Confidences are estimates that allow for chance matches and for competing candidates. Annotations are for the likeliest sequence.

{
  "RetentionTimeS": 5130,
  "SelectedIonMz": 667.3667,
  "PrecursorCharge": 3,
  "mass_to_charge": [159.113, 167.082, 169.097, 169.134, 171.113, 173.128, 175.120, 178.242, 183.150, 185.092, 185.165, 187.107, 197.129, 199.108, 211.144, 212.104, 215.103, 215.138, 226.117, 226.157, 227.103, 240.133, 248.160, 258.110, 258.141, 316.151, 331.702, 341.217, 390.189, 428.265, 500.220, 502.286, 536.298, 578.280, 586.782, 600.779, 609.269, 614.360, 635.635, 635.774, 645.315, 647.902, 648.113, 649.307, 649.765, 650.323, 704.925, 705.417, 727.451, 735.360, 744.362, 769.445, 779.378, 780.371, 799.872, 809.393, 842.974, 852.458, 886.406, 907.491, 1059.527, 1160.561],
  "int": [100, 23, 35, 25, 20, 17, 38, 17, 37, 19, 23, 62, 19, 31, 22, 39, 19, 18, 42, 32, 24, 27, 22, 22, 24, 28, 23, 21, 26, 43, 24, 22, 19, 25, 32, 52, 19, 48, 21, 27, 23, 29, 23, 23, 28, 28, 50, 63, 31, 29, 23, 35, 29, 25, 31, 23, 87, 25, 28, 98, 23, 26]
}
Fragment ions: y(1) 175.120 | y(4) 428.265 | y(6) 614.360 | y(7) 727.451 | y(13)++ 704.925 | y(14)++ 769.445 | y(15)++ 842.974 | y(16)++ 907.491 | b(2) 187.107 | b(3) 316.151 | b(9) 1059.527 | b(10) 1160.561 | b(2)-H2O 169.097 | a(2) 159.113
Likeliest peptide: SVEFEPVRDTLLSVPGVR (prob. 99%)
Calculated monoisotopic mass: 1999.0738 Da; Precursor mass error: +2.2 ppm; Bond coverage: 10 of 17; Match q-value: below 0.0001; From protein: Probable proton-coupled zinc antiporter SLC30A3 (Slc30a3, P97441); Organism: Mus musculus; Stretches of unproven order: S1-V2, P6-D9, S13-V14, P15-V17

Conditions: Species of origin: Mus musculus. Mice were injected in the cortex or striatum with mouse alpha-synuclein preformed fibrils (PFFs) or monomeric alpha-synuclein as control to model early synucleinopathy. Phosphoproteomics of sensorimotor cortex homogenates 3 months post-injection compares PFF- versus monomer-injected animals for each injection site. Experimental condition: strain: C57; material: sensorimotor cortex homogenate; treatment: monomeric alpha-synuclein (control); time: 3 months post-injection; extract: phosphopeptide enrichment (PolyMAC). The sample was digested using trypsin. Instrument: Orbitrap Fusion Lumos; fragmentation: HCD.